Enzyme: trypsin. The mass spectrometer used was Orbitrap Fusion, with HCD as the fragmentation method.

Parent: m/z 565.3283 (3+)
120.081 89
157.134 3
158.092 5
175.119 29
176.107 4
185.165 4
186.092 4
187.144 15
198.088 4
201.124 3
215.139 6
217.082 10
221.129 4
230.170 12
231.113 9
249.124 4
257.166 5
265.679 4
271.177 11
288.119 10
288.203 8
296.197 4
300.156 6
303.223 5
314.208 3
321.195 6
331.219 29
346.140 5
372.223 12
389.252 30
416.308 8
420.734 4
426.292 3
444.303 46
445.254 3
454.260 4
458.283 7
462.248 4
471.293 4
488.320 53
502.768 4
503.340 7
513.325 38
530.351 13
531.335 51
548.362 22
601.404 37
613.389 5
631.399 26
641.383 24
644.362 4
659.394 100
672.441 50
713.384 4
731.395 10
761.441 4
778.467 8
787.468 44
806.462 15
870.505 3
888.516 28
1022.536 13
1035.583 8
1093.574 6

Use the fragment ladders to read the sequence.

The precursor m/z of 565.3283 at charge 3+ translates to a neutral mass of 1692.963 Da.

The y series goes from the C-terminus, and its starting value is water plus a proton (19.018):
y1 175.119: +156.101 = R
y2 288.203: +113.084 = L/I
y3 389.252: +101.049 = T
y4 488.320: +99.068 = V
y5 601.404: +113.084 = L/I
y6 672.441: +71.037 = A
y7 787.468: +115.027 = D
y8 888.516: +101.048 = T
y9 1035.583: +147.067 = F
MH+ - last y ion: 658.39 = unidentified residues

For the b series, read from the N-terminus and start from a proton (1.007):
b1 331.219: +330.212 = T with the terminal +229.16
b2 444.303: +113.084 = L/I
b3 531.335: +87.032 = S
b4 659.394: +128.059 = Q
b5 806.462: +147.068 = F
b7 1022.536: +216.074 = a gap (could be D + T, or E + S, in either order)
b8 1093.574: +71.038 = A

Match: [+229.1629]-TLSQFTDALVTIR, calculated mass 1692.961 Da. The ladders do not distinguish L from I.

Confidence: 99%
Marked peaks:
- Imm-F, 120.081
- y1-NH3, 158.092
- y1, 175.119
- internal-TI-CO, 187.144
- internal-LS, 201.124
- internal-TI, 215.139
- internal-TD, 217.082
- internal-FT-CO, 221.129
- tag ion, 230.170
- internal-FT-H2O, 231.113
- internal-FT, 249.124
- y2-NH3, 271.177
- internal-TDA, 288.119
- y2, 288.203
- internal-LVT-H2O, 296.197
- internal-DAL, 300.156
- a1, 303.223
- internal-LVT, 314.208
- b1, 331.219
- y3-NH3, 372.223
- y3, 389.252
- a2, 416.308
- b2-H2O, 426.292
- b2, 444.303
- y4-NH3, 471.293
- y4, 488.320
- a3, 503.340
- b3-H2O, 513.325
- b3, 531.335
- y5, 601.404
- a4, 631.399
- b4-H2O, 641.383
- b4, 659.394
- y6, 672.441
- a5, 778.467
- y7, 787.468
- b5, 806.462
- y8-H2O, 870.505
- y8, 888.516
- b7, 1022.536
- y9, 1035.583
- b8, 1093.574